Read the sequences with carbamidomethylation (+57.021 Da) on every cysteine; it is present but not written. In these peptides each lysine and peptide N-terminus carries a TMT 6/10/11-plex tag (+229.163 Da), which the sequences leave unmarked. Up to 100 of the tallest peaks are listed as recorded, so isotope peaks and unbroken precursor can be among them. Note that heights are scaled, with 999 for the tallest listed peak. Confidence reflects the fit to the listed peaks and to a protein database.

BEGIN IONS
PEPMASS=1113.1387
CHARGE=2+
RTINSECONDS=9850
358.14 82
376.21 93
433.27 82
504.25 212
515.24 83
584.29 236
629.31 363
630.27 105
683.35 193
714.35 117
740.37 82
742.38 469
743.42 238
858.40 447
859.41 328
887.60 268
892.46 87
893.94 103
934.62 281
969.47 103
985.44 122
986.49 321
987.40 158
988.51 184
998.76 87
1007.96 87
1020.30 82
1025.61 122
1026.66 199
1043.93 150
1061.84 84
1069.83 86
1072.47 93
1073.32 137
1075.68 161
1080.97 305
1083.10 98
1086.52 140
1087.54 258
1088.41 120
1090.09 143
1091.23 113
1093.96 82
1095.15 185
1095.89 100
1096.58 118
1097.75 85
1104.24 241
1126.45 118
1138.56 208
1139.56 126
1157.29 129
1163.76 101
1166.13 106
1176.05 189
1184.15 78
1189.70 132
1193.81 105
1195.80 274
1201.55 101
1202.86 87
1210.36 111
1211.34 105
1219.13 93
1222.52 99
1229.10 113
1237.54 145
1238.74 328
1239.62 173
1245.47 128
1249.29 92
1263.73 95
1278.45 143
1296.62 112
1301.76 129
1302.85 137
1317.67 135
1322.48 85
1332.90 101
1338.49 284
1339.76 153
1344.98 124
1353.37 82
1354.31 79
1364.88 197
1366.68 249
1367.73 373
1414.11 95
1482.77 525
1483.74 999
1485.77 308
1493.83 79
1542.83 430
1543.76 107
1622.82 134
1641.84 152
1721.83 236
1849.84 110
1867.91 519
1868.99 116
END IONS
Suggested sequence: QPEVGPASMIVGNLVAGK
How sure: 0.99
Lower-ranked matches: none close
Elemental formula: C93[13C]8H171N23[15N]2O28S; Calculated mass: 2224.2655 Da; Precursor mass error: -1.2 ppm; Cleavages seen: 12 of 17; Order not fixed by the main ion series: P2-E3, P6-A7, S8-M9, G12-L14
Peak labels:
1867.91 → y17
1542.83 → y14
986.49 → y8
1485.77 → y13
1338.49 → b11
934.62 → y17²⁺
887.60 → y7
1104.24 → precursor-H2O²⁺
584.29 → b3
1721.83 → b15
504.25 → y3
683.35 → b4
987.40 → y8 isotope
1641.84 → y15
1317.67 → y11
1622.82 → b14
1126.45 → b9
1868.99 → y17 isotope
1849.84 → b17
1543.76 → y14 isotope
969.47 → y8-NH3
1222.52 → b10-NH3
376.21 → y1
358.14 → b1
740.37 → b5
433.27 → y2

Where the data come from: organism=Homo sapiens. Peptides were generated by digestion with trypsin. The measurements used Orbitrap Fusion as the mass spectrometer and CID for fragmentation. Low-resolution MS/MS; allow 0.5 m/z on fragment masses.